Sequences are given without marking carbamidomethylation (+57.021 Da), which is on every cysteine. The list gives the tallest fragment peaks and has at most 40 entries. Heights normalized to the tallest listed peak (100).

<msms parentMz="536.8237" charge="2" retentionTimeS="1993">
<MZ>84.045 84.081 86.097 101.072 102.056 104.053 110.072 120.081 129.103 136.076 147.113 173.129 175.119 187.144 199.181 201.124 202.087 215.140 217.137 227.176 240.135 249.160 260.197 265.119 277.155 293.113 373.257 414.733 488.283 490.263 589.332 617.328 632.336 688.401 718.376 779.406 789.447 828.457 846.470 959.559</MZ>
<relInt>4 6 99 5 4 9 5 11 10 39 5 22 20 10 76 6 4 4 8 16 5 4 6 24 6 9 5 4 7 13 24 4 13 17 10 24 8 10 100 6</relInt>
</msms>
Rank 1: LIGTVVSVER
Reliability: high
PTMs: none; Theoretical neutral mass: 1071.6288 Da; Matched intensity: 65%
Peak annotations: {"84.05": "imm(E-H2O)", "86.10": "imm(L/I)", "102.06": "imm(E)", "173.13": "int. TV-CO", "175.12": "y1", "199.18": "a2", "201.12": "int. TV", "227.18": "b2", "414.73": "y8-H2O++", "490.26": "y4", "589.33": "y5", "688.40": "y6", "789.45": "y7", "828.46": "y8-H2O", "846.47": "y8", "959.56": "y9"}

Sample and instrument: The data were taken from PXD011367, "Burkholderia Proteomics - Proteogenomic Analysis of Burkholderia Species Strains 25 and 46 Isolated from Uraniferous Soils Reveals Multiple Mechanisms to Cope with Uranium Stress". This sample is of Burkholderia sp. H5.7(2011) origin. Conditions of this sample: strain: SRS-46; genome: SAMN08567954; material: cells; treatment: untreated (no uranium); dose: 0 µM uranium; time: 1 day; medium: 4 M medium with 0.04% yeast extract. Protein cleavage by trypsin. Recorded on Q Exactive.